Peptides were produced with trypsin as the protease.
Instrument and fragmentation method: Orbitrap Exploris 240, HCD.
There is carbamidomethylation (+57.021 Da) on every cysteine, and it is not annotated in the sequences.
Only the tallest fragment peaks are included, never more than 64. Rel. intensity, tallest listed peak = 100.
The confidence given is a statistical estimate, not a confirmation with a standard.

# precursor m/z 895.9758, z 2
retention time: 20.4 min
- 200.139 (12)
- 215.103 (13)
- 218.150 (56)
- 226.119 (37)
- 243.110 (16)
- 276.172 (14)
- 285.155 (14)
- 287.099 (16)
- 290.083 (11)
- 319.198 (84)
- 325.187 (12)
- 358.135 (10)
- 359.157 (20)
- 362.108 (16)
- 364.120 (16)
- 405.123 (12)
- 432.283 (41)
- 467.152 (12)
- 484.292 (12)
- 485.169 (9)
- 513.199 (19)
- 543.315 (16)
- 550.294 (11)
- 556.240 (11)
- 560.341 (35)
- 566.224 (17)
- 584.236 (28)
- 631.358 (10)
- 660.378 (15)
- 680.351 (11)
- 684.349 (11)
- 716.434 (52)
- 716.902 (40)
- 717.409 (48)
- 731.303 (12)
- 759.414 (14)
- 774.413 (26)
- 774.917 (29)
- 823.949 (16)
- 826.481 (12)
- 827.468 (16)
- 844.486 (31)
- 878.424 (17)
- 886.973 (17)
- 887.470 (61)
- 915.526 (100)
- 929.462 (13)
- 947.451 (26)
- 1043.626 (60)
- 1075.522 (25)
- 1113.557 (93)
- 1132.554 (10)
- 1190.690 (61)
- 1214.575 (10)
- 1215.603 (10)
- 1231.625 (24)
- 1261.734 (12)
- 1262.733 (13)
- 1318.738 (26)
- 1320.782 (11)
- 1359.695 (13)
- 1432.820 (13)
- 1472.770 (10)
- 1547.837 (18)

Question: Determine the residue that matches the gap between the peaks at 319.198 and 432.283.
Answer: It works out to 113.085, which fits leucine or isoleucine (L/I) (residue mass 113.084).

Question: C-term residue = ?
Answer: K (lysine).

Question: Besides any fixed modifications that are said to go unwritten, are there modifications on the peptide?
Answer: Nope.

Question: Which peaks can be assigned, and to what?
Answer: 218.150: y2 +AK | 319.198: y3 +T | 432.283: y4 +L | 560.341: y5 +Q | 716.434: y7 +GV | 844.486: y8 +Q | 915.526: y9 +A | 1043.626: y10 +K | 1190.690: y11 +F | 1261.734: y12 +A | 631.358: y12^2 | 1318.738: y13 +G | 716.902: y14^2 +N | 1547.837: y15 +D | 774.413: y15^2 | 823.949: y16^2 +V | 359.157: b4 | 947.451: b10 | 1075.522: b11 +Q | 1132.554: b12 +G | 1231.625: b13 +V | 1472.770: b15 +QL | 200.139: y2-18 | 543.315: y5-17 | 826.481: y8-18 | 827.468: y8-17 | 226.119: b3-18 | 513.199: b6-17 | 584.236: b7-17 | 731.303: b8-17 | 929.462: b10-18 | 1214.575: b13-17 | 886.973: prec-18^2 | 887.470: prec-17^2 | 215.103: internal VD | 243.110: internal NGA | 276.172: internal FK | 285.155: internal QGV | 287.099: internal DNG | 358.135: internal DNGA | 717.409: y14^2 iso1 | 774.917: y15^2 iso1 | 1262.733: y12 iso1

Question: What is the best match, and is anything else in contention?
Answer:
1. GSVDNGAFKAQGVQLTAK (prob. 99%)

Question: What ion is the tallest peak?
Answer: The peak at m/z 915.526 is y9: the last 9 residues (AQGVQLTAK), charge 1+.

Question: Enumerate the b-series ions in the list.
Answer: b4, b10, b11, b12, b13 and b15.